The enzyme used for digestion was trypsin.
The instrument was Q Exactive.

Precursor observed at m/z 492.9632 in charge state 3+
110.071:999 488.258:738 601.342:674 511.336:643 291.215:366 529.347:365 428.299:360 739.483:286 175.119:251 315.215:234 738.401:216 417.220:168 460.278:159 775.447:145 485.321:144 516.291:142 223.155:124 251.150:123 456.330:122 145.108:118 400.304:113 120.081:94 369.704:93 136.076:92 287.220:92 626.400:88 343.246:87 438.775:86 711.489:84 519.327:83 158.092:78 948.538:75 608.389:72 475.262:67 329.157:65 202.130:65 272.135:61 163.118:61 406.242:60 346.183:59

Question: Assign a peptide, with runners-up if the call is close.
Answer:
  [iTRAQ4plex]-GLLTPLHLAAGNR (99%)

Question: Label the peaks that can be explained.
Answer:
imm H 110.071
tag ion 145.108
y1-NH3 158.092
y1 175.119
b1 202.130
int(LH-CO) 223.155
int(LH) 251.150
y2-NH3 272.135
a2 287.220
b2 315.215
y3-NH3 329.157
y3 346.183
y7++ 369.704
a3 400.304
y4 417.220
b3 428.299
b7++ 438.775
y5 488.258
b4-H2O 511.336
y10-H2O++ 516.291
b4 529.347
y6 601.342
b5-H2O 608.389
b5 626.400
a6 711.489
y7 738.401
b6 739.483
y9 948.538

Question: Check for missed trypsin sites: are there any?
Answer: No site was missed.

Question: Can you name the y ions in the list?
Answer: y1, y3, y4, y5, y6, y7 and y9.

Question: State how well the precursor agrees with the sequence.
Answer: m/z calculated: 492.9638. Resulting error: -1.1 ppm.